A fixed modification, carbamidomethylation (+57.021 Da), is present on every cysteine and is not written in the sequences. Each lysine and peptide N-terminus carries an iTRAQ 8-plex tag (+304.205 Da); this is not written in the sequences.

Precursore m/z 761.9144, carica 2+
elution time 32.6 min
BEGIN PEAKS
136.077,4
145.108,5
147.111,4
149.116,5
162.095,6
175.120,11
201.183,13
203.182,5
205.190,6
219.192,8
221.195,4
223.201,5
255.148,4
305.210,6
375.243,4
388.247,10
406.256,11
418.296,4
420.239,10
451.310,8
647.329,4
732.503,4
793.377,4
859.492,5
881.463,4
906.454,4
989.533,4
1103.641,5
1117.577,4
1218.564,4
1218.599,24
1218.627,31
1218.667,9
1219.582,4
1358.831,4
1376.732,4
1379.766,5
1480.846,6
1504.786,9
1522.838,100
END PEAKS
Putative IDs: {"TEEELLEISR": "good"}
Modifications: only the fixed ones
Chemical formula: C58[13C]7H111N16[15N]O24
Monoisotopic mass: 1521.8193 Da
Intensity explained: 33%
Backbone bonds with an ion: 3 of 9
Order taken from the database: E4-S9
Identified fragments: 175.120 y1+, 859.492 y7+, 1117.577 y9+, 1522.838 parent+

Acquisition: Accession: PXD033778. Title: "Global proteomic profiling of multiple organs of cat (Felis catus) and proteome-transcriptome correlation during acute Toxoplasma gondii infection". Species sampled: Felis catus. Experimental condition: time: 7 days post-infection. The peptides result from digestion with trypsin. Instrument | TripleTOF 5600.